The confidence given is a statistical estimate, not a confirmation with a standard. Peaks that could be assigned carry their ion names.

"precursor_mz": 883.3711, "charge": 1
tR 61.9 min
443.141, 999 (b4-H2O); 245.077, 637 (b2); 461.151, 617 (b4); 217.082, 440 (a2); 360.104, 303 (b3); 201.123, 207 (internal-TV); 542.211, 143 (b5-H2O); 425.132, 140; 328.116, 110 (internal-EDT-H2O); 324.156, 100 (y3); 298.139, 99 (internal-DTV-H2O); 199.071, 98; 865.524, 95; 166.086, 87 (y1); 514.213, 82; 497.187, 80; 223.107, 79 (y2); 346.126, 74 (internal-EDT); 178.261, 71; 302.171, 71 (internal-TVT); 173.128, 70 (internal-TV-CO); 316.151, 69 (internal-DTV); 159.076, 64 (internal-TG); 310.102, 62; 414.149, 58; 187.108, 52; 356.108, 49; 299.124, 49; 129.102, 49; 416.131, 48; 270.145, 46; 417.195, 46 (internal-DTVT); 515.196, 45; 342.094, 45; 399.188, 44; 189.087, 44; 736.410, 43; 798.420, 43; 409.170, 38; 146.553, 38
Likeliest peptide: DEDTVTGF
Confidence in the match: secure
Calculated mass: 882.3607 Da
Error: +3.5 ppm
Share of listed intensity explained: 76%
Organism: Homo sapiens
Residues whose order the peaks leave open: D1-E2

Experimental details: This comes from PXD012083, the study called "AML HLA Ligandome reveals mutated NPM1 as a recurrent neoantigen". The biological material was derived from Homo sapiens. Experimental condition: clinical group: acute myeloid leukemia; extract: HLA-bound peptides (immunoprecipitation). The samples were not digested with a protease. Fragmentation | HCD.